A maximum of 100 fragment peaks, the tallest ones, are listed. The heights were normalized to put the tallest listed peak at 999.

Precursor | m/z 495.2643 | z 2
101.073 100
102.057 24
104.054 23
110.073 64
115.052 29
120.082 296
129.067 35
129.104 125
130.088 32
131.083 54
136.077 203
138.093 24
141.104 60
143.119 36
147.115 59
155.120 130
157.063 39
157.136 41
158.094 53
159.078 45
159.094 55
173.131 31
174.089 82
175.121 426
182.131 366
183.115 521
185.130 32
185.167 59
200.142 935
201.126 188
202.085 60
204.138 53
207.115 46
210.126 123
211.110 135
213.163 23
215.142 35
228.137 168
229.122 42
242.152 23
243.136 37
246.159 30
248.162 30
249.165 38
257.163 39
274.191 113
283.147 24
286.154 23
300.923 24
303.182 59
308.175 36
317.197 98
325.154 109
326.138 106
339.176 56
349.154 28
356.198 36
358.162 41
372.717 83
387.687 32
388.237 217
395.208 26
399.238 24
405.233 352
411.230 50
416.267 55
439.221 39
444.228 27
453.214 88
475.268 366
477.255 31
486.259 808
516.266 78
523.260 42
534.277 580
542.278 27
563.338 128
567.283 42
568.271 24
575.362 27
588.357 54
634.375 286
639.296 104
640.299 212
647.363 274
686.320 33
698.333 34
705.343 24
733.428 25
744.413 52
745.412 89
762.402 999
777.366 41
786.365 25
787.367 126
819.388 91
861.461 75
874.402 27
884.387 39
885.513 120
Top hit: QVDLEMVR [firm]
PTMs: none
Precursor error: +13.0 ppm
Taxon: Leuconostoc gelidum
Neutral mass: 988.514 Da
What each peak is: y1 at 175.121 | y2 at 274.191 | y3 at 405.233 | y4 at 534.277 | y5 at 647.363 | y7 at 861.461 | b2 at 228.137 | y1-NH3 at 158.094 | y2-NH3 at 257.163 | y4-H2O at 516.266 | b2-H2O at 210.126 | b2-NH3 at 211.110 | b3-H2O at 325.154 | b3-NH3 at 326.138 | b4-NH3 at 439.221 | b5-H2O at 567.283 | b5-NH3 at 568.271 | b6-H2O at 698.333 | a1 at 101.073 | a2 at 200.142 | p-H2O++ at 486.259 | internal DLE at 358.162 | immonium E at 102.057 | immonium M at 104.054
Likely co-fragmented peptide: NSFWYDR [z=2] - b2 at 202.085 | b3 at 349.154 | y3 at 453.214 | y4 at 639.296 | y5 at 786.365

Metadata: Experimental condition: material: bacterial cells; medium: meat simulation medium; time: exponential growth phase. Protease for the digest: trypsin. Recorded with HCD fragmentation (instrument: Q Exactive HF-X).